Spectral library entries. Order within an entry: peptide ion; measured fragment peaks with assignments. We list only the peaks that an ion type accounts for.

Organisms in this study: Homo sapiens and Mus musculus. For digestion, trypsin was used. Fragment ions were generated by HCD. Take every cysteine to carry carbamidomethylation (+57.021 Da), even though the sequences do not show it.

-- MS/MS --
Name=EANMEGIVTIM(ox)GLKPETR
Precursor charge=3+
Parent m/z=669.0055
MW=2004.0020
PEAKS
143.12, 17 = int(GI-CO);
171.11, 13 = int(GI);
173.09, 44 = a2;
175.12, 21 = y1;
183.08, 33 = b2-H2O;
186.09, 10 = int(AN);
187.07, 7 = int(EG);
187.14, 10 = int(TI-CO);
201.09, 24 = b2;
201.12, 41 = int(VT);
215.14, 6 = int(TI);
218.10, 14 = int(NM-CO);
246.09, 12 = int(NM);
261.09, 10 = int(ME);
270.18, 8 = int(GIV);
276.17, 38 = y2;
297.12, 100 = b3-H2O;
300.16, 13 = int(EGI);
315.13, 43 = b3;
318.11, 7 = int(MEG);
371.23, 11 = int(GIVT);
375.13, 7 = int(NME);
428.16, 13 = b4-H2O;
432.16, 5 = int(NMEG);
446.17, 6 = b4;
474.25, 17 = y8++;
498.79, 7 = y9-CH4SO++;
502.26, 68 = y4;
530.80, 10 = y9++;
549.32, 19 = y10-CH4SO++;
557.20, 5 = b5-H2O;
581.32, 49 = y10++;
598.85, 25 = y11-CH4SO++;
613.34, 6 = y5-NH3;
621.84, 7 = y11-H2O++;
630.36, 24 = y5;
630.85, 66 = y11++;
655.40, 8 = y12-CH4SO++;
683.91, 40 = y13-CH4SO++;
687.40, 15 = y12++;
706.90, 5 = y13-H2O++;
715.90, 99 = y13++;
743.43, 6 = y6;
748.43, 20 = y14-CH4SO++;
771.42, 23 = y14-H2O++;
780.43, 61 = y14++;
800.46, 49 = y7;
813.95, 8 = y15-CH4SO++;
845.94, 21 = y15++;
870.97, 6 = y16-CH4SO++;
883.50, 28 = y8-CH4SO;
894.46, 6 = y16-NH3++;
902.97, 10 = y16++;
930.47, 6 = y8-NH3;
947.50, 39 = y8;
996.58, 10 = y9-CH4SO;
1060.57, 17 = y9;
1097.64, 16 = y10-CH4SO;
1161.63, 33 = y10;
1196.70, 10 = y11-CH4SO;
1260.69, 13 = y11
Match probability: 99%

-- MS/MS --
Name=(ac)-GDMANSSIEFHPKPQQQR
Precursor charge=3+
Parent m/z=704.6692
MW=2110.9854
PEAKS
110.07, 12 = immonium H;
175.12, 5 = y1;
186.09, 2 = int(AN);
202.08, 5 = int(NS);
215.07, 13 = b2;
219.08, 8 = int(DM-CO);
226.15, 3 = int(PK);
247.07, 4 = int(DM);
257.14, 2 = int(FH-CO);
273.12, 2 = int(ANS);
285.13, 5 = int(FH);
303.18, 2 = y2;
317.13, 1 = int(MAN);
318.11, 12 = a3;
328.09, 6 = b3-H2O;
330.17, 2 = int(SIE);
346.11, 52 = b3;
399.13, 2 = b4-H2O;
414.17, 3 = int(EFH);
417.14, 18 = b4;
441.25, 7 = y7++;
509.78, 10 = y8++;
583.31, 10 = y9++;
600.21, 1 = b6-H2O;
618.22, 4 = b6;
638.83, 4 = y10-H2O++;
647.83, 11 = y10++;
656.35, 33 = y5;
698.67, 2 = precursor-H2O+++;
739.38, 2 = y12-NH3++;
747.89, 30 = y12++;
782.41, 4 = y13-H2O++;
782.90, 4 = y13-NH3++;
784.44, 6 = y6;
791.41, 51 = y13++;
839.43, 9 = y14-H2O++;
839.92, 30 = y14-NH3++;
841.39, 2 = b15++;
848.43, 87 = y14++;
864.46, 4 = y7-NH3;
875.44, 34 = y15-NH3++;
881.49, 100 = y7;
883.95, 74 = y15++;
940.96, 3 = y16-NH3++;
949.46, 4 = y16++;
1018.55, 20 = y8;
1165.62, 7 = y9;
1294.66, 7 = y10;
1407.74, 1 = y11
Match probability: 99%

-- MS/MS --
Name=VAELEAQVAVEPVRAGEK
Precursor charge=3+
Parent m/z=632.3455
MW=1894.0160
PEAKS
129.10, 19 = y1-H2O;
130.09, 6 = y1-NH3;
143.12, 77 = a2;
147.11, 19 = y1;
159.08, 5 = int(GE-CO);
171.11, 91 = b2;
173.09, 7 = int(AE-CO);
183.08, 5 = int(AE-H2O);
187.07, 7 = int(GE);
197.13, 8 = int(PV);
200.10, 17 = int(AQ);
200.14, 5 = int(QV-CO);
201.09, 20 = int(AE);
215.14, 15 = int(EL-CO);
225.12, 6 = int(EL-H2O);
228.13, 6 = int(QV);
243.13, 18 = int(EL);
272.16, 4 = a3;
299.17, 9 = int(AQV);
300.15, 42 = b3;
311.13, 9 = int(EAQ-H2O);
314.17, 11 = int(AEL);
329.14, 13 = int(EAQ);
354.17, 9 = int(ELE-H2O);
370.21, 7 = y7-NH3++;
372.18, 7 = int(ELE);
378.72, 8 = y7++;
413.24, 5 = b4;
428.21, 6 = int(EAQV);
434.24, 5 = y8-H2O++;
442.23, 6 = int(LEAQ);
443.21, 10 = int(AELE);
492.78, 5 = y9++;
528.29, 19 = y10++;
542.28, 5 = b5;
577.83, 19 = y11++;
613.32, 4 = b6;
641.86, 15 = y12++;
677.38, 43 = y13++;
732.89, 9 = y14-H2O++;
741.38, 14 = b7;
741.90, 47 = y14++;
756.44, 71 = y7;
798.44, 41 = y15++;
840.45, 7 = b8;
853.96, 12 = y16-H2O++;
862.96, 46 = y16++;
867.47, 7 = y8-H2O;
885.48, 61 = y8;
898.48, 40 = y17++;
984.55, 52 = y9;
1037.57, 4 = y10-H2O;
1055.58, 100 = y10;
1154.65, 45 = y11;
1282.71, 12 = y12;
1353.75, 9 = y13
Match probability: 99%

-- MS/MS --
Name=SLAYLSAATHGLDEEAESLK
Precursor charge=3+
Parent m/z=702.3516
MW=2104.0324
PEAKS
110.07, 27 = immonium H;
129.10, 27 = y1-H2O;
130.09, 13 = y1-NH3;
136.08, 36 = immonium Y;
147.11, 27 = y1;
171.11, 5 = int(GL);
173.13, 100 = a2;
183.11, 5 = b2-H2O;
201.12, 62 = b2;
207.11, 11 = int(AY-CO);
229.12, 5 = int(LD);
235.11, 11 = int(AY);
244.16, 4 = a3;
254.15, 5 = b3-H2O;
260.20, 7 = y2;
272.16, 29 = b3;
347.23, 7 = y3;
407.23, 4 = a4;
435.22, 4 = b4;
614.30, 11 = y11++;
676.35, 6 = y6;
696.35, 4 = precursor-H2O+++;
700.34, 9 = y13++;
735.85, 9 = y14++;
770.37, 8 = y15-H2O++;
779.37, 51 = y15++;
805.39, 7 = y7;
826.91, 5 = y16-H2O++;
827.41, 6 = y16-H2O++ M+1;
835.92, 39 = y16++;
917.45, 33 = y17++;
920.42, 8 = y8;
943.95, 7 = y18-H2O++;
952.96, 48 = y18++;
1033.50, 7 = y9;
1090.52, 28 = y10;
1227.58, 17 = y11;
1328.63, 6 = y12;
1399.66, 6 = y13;
1557.72, 5 = y15
Match probability: 99%

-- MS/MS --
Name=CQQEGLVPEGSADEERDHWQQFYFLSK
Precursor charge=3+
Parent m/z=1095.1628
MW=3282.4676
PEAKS
133.04, 7 = a1;
147.11, 1 = y1;
234.15, 4 = y2;
240.10, 2 = int(QE-H2O);
257.12, 1 = int(QQ);
258.11, 3 = int(QE);
271.09, 1 = b2-H2O;
272.07, 5 = b2-NH3;
289.10, 20 = b2;
315.13, 2 = int(QEG);
347.23, 3 = y3;
399.15, 2 = b3-H2O;
400.13, 4 = b3-NH3;
417.15, 13 = b3;
428.21, 2 = int(QEGL);
494.30, 6 = y4;
529.17, 2 = b4-NH3;
546.20, 6 = b4;
557.22, 2 = int(PEGSAD);
586.19, 3 = b5-NH3;
603.22, 4 = b5;
657.37, 4 = y5;
688.31, 5 = a6;
698.29, 3 = b6-H2O;
699.28, 4 = b6-NH3;
716.30, 9 = b6;
787.37, 3 = a7;
797.37, 2 = b7-H2O;
798.35, 4 = b7-NH3;
804.43, 3 = y6;
815.37, 7 = b7;
932.49, 3 = y7;
956.95, 5 = y14++;
1060.54, 2 = y8;
1089.17, 2 = precursor-H2O+++;
1089.49, 4 = precursor-NH3+++;
1093.51, 1 = y17++;
1122.01, 7 = y18++;
1177.53, 2 = y19-H2O++;
1186.53, 2 = y19++;
1226.05, 7 = y20-H2O++;
1226.55, 13 = y20-NH3++;
1235.06, 100 = y20++;
1246.61, 3 = y9;
1275.60, 2 = y21-H2O++;
1276.08, 2 = y21-NH3++;
1284.59, 18 = y21++;
1361.14, 2 = y23-NH3++;
1369.65, 18 = y23++;
1383.69, 4 = y10;
1425.15, 5 = y24-H2O++;
1434.17, 11 = y24++;
1480.69, 2 = y11-H2O;
1489.19, 2 = y25-H2O++;
1489.69, 9 = y25-NH3++;
1498.20, 7 = y25++;
1912.90, 1 = y14
Match probability: 99%

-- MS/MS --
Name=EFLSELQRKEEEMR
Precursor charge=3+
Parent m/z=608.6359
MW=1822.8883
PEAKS
120.08, 9 = immonium F;
175.12, 6 = y1;
199.07, 2 = int(SE-H2O);
217.08, 5 = int(SE);
249.12, 36 = a2;
259.11, 6 = b2-H2O;
277.12, 13 = b2;
306.16, 11 = y2;
372.19, 4 = b3-H2O;
435.20, 2 = y3;
459.23, 2 = b4-H2O;
478.90, 7 = y11+++;
489.24, 3 = y7++;
516.60, 8 = y12+++;
544.76, 1 = y8-NH3++;
553.27, 10 = y8++;
564.24, 2 = y4;
565.62, 6 = y13+++;
601.30, 2 = y9-NH3++;
602.63, 29 = precursor-H2O+++;
665.33, 2 = y10-H2O++;
665.83, 3 = y10-NH3++;
674.34, 24 = y10++;
693.29, 3 = y5;
708.85, 3 = y11-H2O++;
709.34, 7 = y11-NH3++;
717.85, 100 = y11++;
765.39, 3 = y12-H2O++;
765.88, 5 = y12-NH3++;
774.40, 74 = y12++;
847.93, 7 = y13++;
1242.65, 2 = b10-H2O
Match probability: 99%